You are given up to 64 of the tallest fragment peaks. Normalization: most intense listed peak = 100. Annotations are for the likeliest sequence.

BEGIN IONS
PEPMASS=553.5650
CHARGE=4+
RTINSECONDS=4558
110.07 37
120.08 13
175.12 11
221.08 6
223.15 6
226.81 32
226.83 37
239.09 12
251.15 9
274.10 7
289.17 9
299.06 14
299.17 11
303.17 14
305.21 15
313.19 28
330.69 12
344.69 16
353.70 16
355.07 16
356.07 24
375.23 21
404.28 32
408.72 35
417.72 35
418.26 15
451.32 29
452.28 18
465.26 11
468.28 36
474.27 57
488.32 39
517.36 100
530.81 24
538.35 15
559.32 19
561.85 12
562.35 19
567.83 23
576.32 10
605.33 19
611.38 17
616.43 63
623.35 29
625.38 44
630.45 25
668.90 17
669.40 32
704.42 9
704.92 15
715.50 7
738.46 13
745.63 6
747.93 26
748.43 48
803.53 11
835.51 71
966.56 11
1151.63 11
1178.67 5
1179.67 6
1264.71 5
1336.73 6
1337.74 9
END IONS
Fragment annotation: 175.12 [y1], 375.23 [y3], 488.32 [y4], 625.38 [y5], 313.19 [y5^2+], 738.46 [y6], 835.51 [y7], 418.26 [y7^2+], 966.56 [y8], 1151.63 [y10], 576.32 [y10^2+], 1264.71 [y11], 468.28 [b1], 605.33 [b2], 303.17 [b2^2+], 353.70 [b3^2+], 417.72 [b4^2+], 474.27 [b5^2+], 530.81 [b6^2+], 559.32 [b7^2+], 623.35 [b8^2+], 344.69 [b3-H2O^2+], 408.72 [b4-H2O^2+], 465.26 [b5-H2O^2+], 223.15 [int. LH-CO], 251.15 [int. LH], 299.17 [int. LGQ], 110.07 [imm(H)], 305.21 [intact tag]
Peptide candidates:
* (+304.21)-YHTQLLGQMPLHISLR [very strong, 99%]
Elemental formula: C94[13C]7H164N26[15N]2O25S; Theoretical neutral mass: 2210.2319 Da; Precursor mass error: -0.4 ppm; Bond coverage: 14 of 15; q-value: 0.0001; Precursor neutral mass: 2210.231 Da; Residues whose order the peaks leave open: S14-L15

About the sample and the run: The proteins underwent trypsin digestion. The mass spectrometer was Orbitrap Fusion Lumos.